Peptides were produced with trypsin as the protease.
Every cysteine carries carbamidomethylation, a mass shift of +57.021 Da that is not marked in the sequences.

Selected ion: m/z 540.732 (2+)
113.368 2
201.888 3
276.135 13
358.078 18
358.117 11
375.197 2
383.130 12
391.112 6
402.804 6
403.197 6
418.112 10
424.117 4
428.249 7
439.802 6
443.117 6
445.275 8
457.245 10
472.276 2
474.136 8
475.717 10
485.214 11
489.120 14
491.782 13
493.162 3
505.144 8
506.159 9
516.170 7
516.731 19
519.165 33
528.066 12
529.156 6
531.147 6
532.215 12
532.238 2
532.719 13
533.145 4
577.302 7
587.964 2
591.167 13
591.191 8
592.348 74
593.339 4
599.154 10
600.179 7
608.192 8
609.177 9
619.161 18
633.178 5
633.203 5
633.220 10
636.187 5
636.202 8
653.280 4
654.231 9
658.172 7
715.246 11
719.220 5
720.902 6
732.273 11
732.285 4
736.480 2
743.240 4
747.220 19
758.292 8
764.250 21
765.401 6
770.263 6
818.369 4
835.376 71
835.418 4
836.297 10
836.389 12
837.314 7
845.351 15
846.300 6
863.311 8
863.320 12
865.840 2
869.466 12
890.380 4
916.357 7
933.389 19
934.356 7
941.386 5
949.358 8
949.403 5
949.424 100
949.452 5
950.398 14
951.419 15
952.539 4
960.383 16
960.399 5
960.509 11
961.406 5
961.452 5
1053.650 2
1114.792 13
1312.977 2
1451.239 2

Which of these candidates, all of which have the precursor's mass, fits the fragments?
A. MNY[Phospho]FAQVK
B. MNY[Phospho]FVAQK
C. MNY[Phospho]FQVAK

C: MNY[Phospho]FQVAK. In terms of matched b and y ions, the counts are 7 for A, 7 for B and 9 for C.

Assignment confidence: 99%
Annotation:
428.249 → y4-17
445.275 → y4
489.120 → b3
519.165 → int(Y[Phospho]FQ)
532.215 → parent-17^2
532.719 → parent-17^2 M+1
592.348 → y5
608.192 → a4
619.161 → b4-17
636.187 → b4
747.220 → b5-17
764.250 → b5
835.376 → y6
846.300 → b6-17
863.320 → b6
916.357 → b7-18
934.356 → b7
949.424 → y7